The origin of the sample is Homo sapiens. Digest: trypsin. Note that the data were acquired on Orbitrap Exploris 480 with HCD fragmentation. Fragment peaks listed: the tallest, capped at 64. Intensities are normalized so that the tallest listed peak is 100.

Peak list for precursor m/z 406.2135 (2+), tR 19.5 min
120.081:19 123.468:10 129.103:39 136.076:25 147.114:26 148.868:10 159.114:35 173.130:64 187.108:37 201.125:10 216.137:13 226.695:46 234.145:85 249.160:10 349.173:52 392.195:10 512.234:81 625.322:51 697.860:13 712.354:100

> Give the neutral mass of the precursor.
Neutral mass = 2 × (m/z − 1.00728) = 810.412 Da.

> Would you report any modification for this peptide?
No, none to report.

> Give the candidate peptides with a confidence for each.
1. VSIYDSK | confident

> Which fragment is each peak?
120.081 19 none
123.468 10 none
129.103 39 y(1)-H2O+
136.076 25 immonium Y
147.114 26 y(1)+
148.868 10 none
159.114 35 a(2)+
173.130 64 int(SI-CO)
187.108 37 b(2)+
201.125 10 int(SI)
216.137 13 y(2)-H2O+
226.695 46 none
234.145 85 y(2)+
249.160 10 none
349.173 52 y(3)+
392.195 10 none
512.234 81 y(4)+
625.322 51 y(5)+
697.860 13 none
712.354 100 y(6)+

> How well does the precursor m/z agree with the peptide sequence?
theoretical_mz=406.2134; error=+0.1 ppm.